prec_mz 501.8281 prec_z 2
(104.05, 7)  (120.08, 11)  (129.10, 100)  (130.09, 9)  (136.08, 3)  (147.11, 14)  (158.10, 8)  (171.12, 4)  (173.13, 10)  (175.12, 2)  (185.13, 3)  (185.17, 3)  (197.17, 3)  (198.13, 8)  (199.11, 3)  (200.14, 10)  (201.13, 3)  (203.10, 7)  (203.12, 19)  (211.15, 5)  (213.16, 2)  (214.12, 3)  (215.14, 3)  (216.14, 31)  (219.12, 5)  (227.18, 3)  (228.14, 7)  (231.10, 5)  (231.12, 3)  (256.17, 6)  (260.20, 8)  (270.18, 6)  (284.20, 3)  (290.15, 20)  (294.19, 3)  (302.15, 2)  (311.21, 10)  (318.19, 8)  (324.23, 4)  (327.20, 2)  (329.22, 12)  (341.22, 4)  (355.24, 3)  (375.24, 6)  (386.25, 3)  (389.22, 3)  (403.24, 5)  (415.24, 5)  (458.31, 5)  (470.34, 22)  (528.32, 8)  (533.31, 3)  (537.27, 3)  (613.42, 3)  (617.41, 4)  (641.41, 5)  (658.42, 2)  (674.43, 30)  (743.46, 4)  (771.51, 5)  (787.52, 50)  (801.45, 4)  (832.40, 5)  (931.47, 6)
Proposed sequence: SKLGFPLLK (0.99)
Formula: C49H83N11O11
Share of listed intensity explained: 60%
Cleavages seen: 7 of 8
Order not fixed by the main ion series: P6-L7
Annotated peaks:
immonium F 120.08
y1-H2O+ 129.10
y1-NH3+ 130.09
y1+ 147.11
b2-H2O+ 198.13
b2-NH3+ 199.11
b2+ 216.14
y2+ 260.20
GFP internal 302.15
b3-H2O+ 311.21
LGF internal 318.19
PLL internal 324.23
b3+ 329.22
LGFP internal 415.24
y8++ 458.31
y4+ 470.34
b5+ 533.31
y5+ 617.41
y6+ 674.43
b7+ 743.46
y7+ 787.52

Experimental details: Sample details: material: bacterial cells; medium: meat simulation medium; time: exponential growth phase. Digestion protease: trypsin. Instrument: Q Exactive HF-X (fragmentation by HCD).